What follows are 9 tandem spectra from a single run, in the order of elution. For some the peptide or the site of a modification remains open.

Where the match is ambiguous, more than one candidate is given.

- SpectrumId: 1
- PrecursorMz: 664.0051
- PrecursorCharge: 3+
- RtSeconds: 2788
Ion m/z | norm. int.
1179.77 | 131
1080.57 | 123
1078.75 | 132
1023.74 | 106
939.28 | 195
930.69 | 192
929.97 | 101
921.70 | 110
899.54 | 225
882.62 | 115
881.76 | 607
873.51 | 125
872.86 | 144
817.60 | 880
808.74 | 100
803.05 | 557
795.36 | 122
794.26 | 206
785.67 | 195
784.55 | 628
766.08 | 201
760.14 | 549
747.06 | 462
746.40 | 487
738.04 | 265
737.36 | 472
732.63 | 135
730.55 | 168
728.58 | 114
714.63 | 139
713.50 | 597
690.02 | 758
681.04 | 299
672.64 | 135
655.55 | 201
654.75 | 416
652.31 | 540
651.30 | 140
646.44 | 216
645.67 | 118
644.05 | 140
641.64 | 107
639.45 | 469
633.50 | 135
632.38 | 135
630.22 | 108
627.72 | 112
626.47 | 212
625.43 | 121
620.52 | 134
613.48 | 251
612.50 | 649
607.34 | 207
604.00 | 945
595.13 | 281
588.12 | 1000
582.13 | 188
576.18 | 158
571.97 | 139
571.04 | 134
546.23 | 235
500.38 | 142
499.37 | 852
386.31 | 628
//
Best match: IDKN[+0.9840]GRENYDATIIPNR, moderate; alternatively IDKNGREN[+0.9840]YDATIIPNR, very low
Too few site-determining ions to place the modification firmly.
Protein: DNA-directed RNA polymerase subunit beta (rpoB, A6QEJ4) | Location: 150-166
Assigned peaks, assuming the first: 386.31 = y3, 499.37 = y4, 500.38 = y4 M+1, 546.23 = b9 2+, 588.12 = y15 3+, 604.00 = b10 2+, 612.50 = y5, 613.48 = y5 M+1, 639.45 = b11 2+, 681.04 = b12-H2O 2+, 690.02 = b12 2+, 713.50 = y6, 714.63 = y6 M+1, 746.40 = b13 2+, 760.14 = y13 2+, 784.55 = y7, 785.67 = y7 M+1, 803.05 = b14 2+, 817.60 = y14 2+, 881.76 = y15 2+, 899.54 = y8, 939.28 = y16 2+

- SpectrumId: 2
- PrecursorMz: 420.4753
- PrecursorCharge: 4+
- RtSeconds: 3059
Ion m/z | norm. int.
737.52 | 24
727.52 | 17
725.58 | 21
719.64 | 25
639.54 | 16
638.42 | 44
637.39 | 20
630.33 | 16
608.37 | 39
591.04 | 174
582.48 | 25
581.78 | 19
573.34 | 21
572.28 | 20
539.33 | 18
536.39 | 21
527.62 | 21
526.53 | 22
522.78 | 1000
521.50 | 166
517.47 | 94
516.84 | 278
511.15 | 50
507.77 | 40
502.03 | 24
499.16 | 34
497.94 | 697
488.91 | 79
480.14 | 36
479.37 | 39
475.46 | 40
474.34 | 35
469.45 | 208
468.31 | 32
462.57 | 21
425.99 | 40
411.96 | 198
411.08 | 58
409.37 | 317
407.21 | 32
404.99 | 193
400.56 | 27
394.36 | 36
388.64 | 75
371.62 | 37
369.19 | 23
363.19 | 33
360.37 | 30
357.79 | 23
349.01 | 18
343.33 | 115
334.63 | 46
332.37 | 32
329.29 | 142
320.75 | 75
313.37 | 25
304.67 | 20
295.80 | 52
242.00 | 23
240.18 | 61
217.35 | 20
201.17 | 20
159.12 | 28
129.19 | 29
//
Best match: IKEQWGSLEEFK[+57.0215]K, moderate
Assigned peaks: 159.12 = imm. W, 343.33 = b5 2+ or a3, 469.45 = y7 2+, 479.37 = y3, 497.94 = y8 2+, 516.84 = y12-H2O 3+, 522.78 = y12 3+, 591.04 = y9 2+, 608.37 = y4, 737.52 = y5

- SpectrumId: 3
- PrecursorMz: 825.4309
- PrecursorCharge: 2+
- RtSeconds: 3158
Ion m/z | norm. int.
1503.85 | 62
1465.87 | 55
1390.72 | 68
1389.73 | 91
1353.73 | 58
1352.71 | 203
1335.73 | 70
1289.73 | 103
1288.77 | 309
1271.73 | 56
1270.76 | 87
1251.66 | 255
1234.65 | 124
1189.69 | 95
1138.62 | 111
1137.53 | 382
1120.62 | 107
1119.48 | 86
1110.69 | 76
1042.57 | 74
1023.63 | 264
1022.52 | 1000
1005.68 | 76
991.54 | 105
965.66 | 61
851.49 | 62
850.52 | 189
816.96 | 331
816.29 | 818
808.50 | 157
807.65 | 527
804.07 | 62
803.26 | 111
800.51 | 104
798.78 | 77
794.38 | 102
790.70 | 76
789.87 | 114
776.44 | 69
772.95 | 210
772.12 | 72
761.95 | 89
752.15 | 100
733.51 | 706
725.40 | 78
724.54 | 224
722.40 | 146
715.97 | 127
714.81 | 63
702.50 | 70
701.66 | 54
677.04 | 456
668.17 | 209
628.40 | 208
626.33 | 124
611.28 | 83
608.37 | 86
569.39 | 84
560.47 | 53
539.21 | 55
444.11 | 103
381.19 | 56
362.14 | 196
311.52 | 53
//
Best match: AILTNN[+0.9840]GDKNFVTNK, very high
Chemical formula: C71H116N20O25 | Theoretical neutral mass: 1648.8420 Da | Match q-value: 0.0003 | Protein: Manganese transport regulator (feoA, A0A0H3K6K5) | Location: 12-26 | Order not shown by the fragments: none
Assigned peaks: 362.14 = y3, 381.19 = b4-H2O, 560.47 = y10-H2O 2+, 569.39 = y10 2+, 608.37 = y5, 611.28 = b6-NH3, 626.33 = y11 2+, 628.40 = b6, 677.04 = y12 2+, 722.40 = y6, 724.54 = y13-H2O 2+, 733.51 = y13 2+, 789.87 = y14 2+, 800.51 = b8, 816.29 = prec-H2O 2+, 850.52 = y7, 851.49 = y7 M+1, 965.66 = y8, 1005.68 = y9-NH3, 1022.52 = y9, 1023.63 = y9 M+1, 1042.57 = b10, 1119.48 = y10-H2O, 1120.62 = y10-NH3, 1137.53 = y10, 1138.62 = y10 M+1, 1189.69 = b11, 1234.65 = y11-NH3, 1251.66 = y11, 1270.76 = b12-H2O, 1288.77 = b12, 1289.73 = b12 M+1, 1335.73 = y12-NH3, 1352.71 = y12, 1353.73 = y12 M+1, 1389.73 = b13, 1390.72 = b13 M+1, 1465.87 = y13, 1503.85 = b14

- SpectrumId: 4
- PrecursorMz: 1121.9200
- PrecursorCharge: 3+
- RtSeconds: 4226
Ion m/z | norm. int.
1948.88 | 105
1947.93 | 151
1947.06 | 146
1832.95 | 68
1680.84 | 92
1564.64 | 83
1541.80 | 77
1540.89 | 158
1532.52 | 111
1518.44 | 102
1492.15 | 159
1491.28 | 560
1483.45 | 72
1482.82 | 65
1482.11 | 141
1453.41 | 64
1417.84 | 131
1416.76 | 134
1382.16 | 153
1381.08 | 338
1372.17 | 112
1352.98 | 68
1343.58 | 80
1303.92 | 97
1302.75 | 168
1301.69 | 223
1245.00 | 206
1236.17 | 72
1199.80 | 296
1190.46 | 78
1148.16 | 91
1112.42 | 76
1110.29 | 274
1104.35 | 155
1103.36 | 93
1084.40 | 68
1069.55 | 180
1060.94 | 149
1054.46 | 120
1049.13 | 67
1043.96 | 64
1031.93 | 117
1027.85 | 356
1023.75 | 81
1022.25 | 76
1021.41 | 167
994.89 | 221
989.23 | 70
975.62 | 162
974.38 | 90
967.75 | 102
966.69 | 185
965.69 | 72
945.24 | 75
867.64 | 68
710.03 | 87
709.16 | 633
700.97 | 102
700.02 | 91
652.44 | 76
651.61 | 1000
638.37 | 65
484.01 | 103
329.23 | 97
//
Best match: IAVVGYGSQGHAHAQNLKDN[+0.9840]GYDVVIGIRPGR selected as M+1, low
Assigned peaks: 329.23 = y3, 484.01 = y9 2+, 638.37 = y6-NH3, 651.61 = y12 2+, 709.16 = y13 2+, 867.64 = y8, 966.69 = y9, 967.75 = y9 M+1, 974.38 = b19 2+, 1031.93 = b20 2+, 1069.55 = b11, 1103.36 = y20-H2O 2+, 1112.42 = y20 2+, 1245.00 = y23 2+, 1301.69 = y12, 1302.75 = y12 M+1, 1372.17 = y26-NH3 2+ or y26-H2O 2+, 1381.08 = y26 2+, 1416.76 = y13, 1417.84 = y13 M+1, 1453.41 = y27-H2O 2+, 1947.06 = b19, 1947.93 = b19 M+1

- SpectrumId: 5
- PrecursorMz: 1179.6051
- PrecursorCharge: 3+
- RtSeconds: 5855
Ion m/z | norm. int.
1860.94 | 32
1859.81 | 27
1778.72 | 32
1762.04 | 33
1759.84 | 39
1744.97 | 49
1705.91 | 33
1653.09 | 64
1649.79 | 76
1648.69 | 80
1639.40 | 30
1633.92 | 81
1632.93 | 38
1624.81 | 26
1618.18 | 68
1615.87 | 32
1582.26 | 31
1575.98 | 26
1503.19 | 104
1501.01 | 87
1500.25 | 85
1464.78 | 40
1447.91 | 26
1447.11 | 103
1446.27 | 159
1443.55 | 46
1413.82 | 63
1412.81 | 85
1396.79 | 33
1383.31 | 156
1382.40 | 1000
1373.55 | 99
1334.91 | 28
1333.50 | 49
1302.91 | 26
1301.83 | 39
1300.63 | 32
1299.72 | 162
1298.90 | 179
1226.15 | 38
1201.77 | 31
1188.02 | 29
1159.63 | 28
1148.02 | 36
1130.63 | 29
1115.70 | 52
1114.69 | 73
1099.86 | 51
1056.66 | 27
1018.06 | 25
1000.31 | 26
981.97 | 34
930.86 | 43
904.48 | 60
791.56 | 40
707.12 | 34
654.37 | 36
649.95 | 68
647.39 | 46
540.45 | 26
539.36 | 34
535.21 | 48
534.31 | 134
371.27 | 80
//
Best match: [+57.0215]-ALEYLKPGASITTTSSVQGYNPSPILHDYAASK, moderate
Assigned peaks: 371.27 = b3, 534.31 = b4, 535.21 = b4 M+1, 539.36 = y5, 647.39 = b5, 654.37 = y6, 791.56 = y7, 904.48 = y8, 1114.69 = y10, 1115.70 = y10 M+1, 1201.77 = y11, 1298.90 = y12, 1299.72 = y12 M+1, 1301.83 = b12, 1302.91 = b12 M+1, 1333.50 = y26 2+, 1373.55 = b26 2+ or y27-NH3 2+, 1412.81 = y13, 1413.82 = y13 M+1, 1500.25 = b28 2+, 1575.98 = y14, 1615.87 = y15-NH3, 1632.93 = y15, 1639.40 = y31-H2O 2+, 1648.69 = y31 2+

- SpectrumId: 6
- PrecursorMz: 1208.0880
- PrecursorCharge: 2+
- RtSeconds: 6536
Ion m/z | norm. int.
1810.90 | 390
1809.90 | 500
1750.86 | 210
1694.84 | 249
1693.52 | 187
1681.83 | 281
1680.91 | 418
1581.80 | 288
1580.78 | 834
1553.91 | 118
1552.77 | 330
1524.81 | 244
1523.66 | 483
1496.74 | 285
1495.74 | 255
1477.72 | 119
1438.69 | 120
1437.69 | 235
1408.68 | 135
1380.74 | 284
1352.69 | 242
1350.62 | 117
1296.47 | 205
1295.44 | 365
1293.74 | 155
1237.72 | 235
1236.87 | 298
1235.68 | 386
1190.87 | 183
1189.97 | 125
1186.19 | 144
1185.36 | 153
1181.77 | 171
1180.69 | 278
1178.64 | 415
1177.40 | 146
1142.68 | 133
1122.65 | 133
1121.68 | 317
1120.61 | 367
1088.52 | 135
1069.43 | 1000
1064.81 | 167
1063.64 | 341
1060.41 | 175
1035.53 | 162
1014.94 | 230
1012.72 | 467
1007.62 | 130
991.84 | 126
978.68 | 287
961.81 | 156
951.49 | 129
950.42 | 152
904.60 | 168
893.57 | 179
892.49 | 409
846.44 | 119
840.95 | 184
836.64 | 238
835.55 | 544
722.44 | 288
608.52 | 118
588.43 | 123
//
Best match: no confident match

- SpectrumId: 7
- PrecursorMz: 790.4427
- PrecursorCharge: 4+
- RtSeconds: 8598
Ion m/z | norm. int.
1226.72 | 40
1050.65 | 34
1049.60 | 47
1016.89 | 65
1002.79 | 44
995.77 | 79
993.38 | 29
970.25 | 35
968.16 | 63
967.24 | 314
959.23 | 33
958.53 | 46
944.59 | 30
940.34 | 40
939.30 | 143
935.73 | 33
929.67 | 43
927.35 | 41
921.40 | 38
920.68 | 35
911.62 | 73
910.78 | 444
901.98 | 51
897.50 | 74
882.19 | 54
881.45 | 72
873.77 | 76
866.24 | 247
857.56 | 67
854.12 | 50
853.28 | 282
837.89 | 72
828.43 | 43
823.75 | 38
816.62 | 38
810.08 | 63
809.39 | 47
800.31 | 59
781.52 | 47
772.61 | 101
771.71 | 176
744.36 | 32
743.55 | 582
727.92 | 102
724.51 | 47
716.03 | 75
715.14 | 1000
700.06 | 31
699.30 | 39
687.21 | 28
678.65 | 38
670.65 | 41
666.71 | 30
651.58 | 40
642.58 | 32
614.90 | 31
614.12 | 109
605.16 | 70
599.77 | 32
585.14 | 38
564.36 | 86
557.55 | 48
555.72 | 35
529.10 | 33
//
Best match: [+57.0215]-NKGVQLMLDAVIDYLPSPLDVKPIIGHR, very low; alternatively NK[+57.0215]GVQLMLDAVIDYLPSPLDVKPIIGHR, very low; alternatively NKGVQLM[+57.0215]LDAVIDYLPSPLDVKPIIGHR, very low
Too few site-determining ions to place the modification firmly.
Assigned peaks, assuming the first: 564.36 = b10 2+, 614.12 = b11 2+, 715.14 = y13 2+, 727.92 = b13 2+, 771.71 = y14 2+, 828.43 = b7, 853.28 = y15 2+, 866.24 = b15 2+, 910.78 = y16 2+, 967.24 = y17 2+

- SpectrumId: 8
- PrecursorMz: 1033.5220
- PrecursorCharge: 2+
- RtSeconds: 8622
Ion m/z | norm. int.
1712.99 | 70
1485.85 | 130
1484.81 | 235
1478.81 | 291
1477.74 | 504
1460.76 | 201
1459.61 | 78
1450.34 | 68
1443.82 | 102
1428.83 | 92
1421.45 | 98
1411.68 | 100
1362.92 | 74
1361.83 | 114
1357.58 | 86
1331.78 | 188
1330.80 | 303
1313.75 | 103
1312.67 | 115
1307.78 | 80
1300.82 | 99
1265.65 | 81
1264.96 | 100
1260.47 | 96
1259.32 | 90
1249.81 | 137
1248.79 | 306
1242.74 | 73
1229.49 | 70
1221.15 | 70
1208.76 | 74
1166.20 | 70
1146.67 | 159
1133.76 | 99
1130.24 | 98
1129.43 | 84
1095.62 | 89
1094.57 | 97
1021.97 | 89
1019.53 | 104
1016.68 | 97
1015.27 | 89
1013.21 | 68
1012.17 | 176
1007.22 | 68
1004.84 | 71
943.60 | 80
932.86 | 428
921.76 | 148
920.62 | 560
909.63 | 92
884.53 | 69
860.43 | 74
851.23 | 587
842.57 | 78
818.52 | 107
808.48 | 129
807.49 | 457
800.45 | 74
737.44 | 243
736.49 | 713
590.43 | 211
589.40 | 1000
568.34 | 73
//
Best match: SDYPNQIN[+0.9840]NVLAFPGIFR, high
Chemical formula: C95H140N24O28 | Theoretical neutral mass: 2065.0269 Da | Protein: NADP-dependent malic enzyme, malate dehydrogenase (maeB, A0A0H3K8Z1) | Location: 309-326 | Order not shown by the fragments: S1-D2, P4-Q6, N9-V10, P14-R18
Assigned peaks: 589.40 = y5, 590.43 = y5 M+1, 736.49 = y6, 737.44 = y6 M+1, 800.45 = b7-H2O, 807.49 = y7, 808.48 = y7 M+1, 818.52 = b7, 851.23 = y15 2+, 920.62 = y8, 921.76 = y8 M+1, 932.86 = y16 2+, 1019.53 = y9 or a9, 1133.76 = y10, 1146.67 = b10, 1242.74 = b11-NH3, 1248.79 = y11, 1249.81 = y11 M+1, 1312.67 = b12-H2O, 1313.75 = b12-H2O M+1, 1330.80 = b12, 1331.78 = b12 M+1, 1361.83 = y12, 1362.92 = y12 M+1, 1459.61 = b13-H2O, 1460.76 = b13-NH3, 1477.74 = b13, 1478.81 = b13 M+1

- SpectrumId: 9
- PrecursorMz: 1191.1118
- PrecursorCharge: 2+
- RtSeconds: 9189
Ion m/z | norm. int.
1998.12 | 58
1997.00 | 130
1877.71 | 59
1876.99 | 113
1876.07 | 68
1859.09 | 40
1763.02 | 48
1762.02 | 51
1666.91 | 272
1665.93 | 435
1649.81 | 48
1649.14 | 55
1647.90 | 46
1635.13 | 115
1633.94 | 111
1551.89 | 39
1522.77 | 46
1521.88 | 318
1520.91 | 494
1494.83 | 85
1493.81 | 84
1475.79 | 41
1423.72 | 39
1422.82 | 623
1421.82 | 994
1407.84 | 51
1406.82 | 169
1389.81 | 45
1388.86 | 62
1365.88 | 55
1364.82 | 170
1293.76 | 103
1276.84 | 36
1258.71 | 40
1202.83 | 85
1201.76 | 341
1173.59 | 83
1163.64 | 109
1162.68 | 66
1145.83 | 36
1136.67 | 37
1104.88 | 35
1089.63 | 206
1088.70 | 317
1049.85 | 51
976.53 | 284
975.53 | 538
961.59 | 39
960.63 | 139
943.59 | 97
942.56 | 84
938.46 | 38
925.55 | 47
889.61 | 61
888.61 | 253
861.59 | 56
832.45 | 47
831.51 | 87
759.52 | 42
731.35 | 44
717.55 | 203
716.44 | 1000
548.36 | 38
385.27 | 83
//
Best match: GYN[+0.9840]AVNQIVGYLLSGDPAYIPR, moderate; alternatively GYNAVN[+0.9840]QIVGYLLSGDPAYIPR, very low; alternatively GYNAVNQ[+0.9840]IVGYLLSGDPAYIPR, very low
Too few site-determining ions to place the modification firmly.
Protein: UPF0297 protein NWMN_1518 (NWMN_1518, A6QHF8) | Location: 35-56
Assigned peaks, assuming the first: 385.27 = y3, 548.36 = y4, 716.44 = y6, 717.55 = y6 M+1, 731.35 = b7-NH3, 831.51 = y7, 832.45 = y7 M+1, 861.59 = b8, 888.61 = y8, 889.61 = y8 M+1, 942.56 = b9-H2O, 943.59 = b9-NH3, 960.63 = b9, 961.59 = b9 M+1, 975.53 = y9, 976.53 = y9 M+1, 1088.70 = y10, 1089.63 = y10 M+1, 1163.64 = b11-NH3, 1201.76 = y11, 1202.83 = y11 M+1, 1276.84 = b12-NH3, 1293.76 = b12, 1364.82 = y12, 1365.88 = y12 M+1, 1388.86 = b13-H2O, 1406.82 = b13, 1407.84 = b13 M+1, 1421.82 = y13, 1422.82 = y13 M+1, 1475.79 = b14-H2O, 1493.81 = b14, 1494.83 = b14 M+1, 1520.91 = y14, 1521.88 = y14 M+1, 1633.94 = y15, 1635.13 = y15 M+1, 1647.90 = b16-H2O, 1665.93 = b16, 1666.91 = b16 M+1, 1762.02 = y16, 1859.09 = y17-NH3, 1876.07 = y17, 1997.00 = b19, 1998.12 = b19 M+1

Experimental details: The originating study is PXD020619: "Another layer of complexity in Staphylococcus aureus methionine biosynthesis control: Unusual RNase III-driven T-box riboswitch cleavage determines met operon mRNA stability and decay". Sampled organism(s): Staphylococcus aureus subsp. aureus str. Newman. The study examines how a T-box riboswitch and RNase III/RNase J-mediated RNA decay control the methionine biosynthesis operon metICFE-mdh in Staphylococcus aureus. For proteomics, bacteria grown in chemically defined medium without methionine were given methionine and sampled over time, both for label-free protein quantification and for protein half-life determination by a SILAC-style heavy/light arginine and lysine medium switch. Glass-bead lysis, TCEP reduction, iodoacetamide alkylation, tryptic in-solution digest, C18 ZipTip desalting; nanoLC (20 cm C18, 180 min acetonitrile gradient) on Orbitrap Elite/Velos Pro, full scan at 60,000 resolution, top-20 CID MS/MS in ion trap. The sample: strain: Newman; material: cells; medium: chemically defined medium without methionine; treatment: methionine addition after methionine deprivation; dose: 10 mM methionine; time: 240 min after methionine addition; method: Orbitrap Elite, label-free. Proteins were cut into peptides with trypsin. MS/MS fragmentation: CID. Fragments were measured at unit resolution, so match them within 0.5 m/z.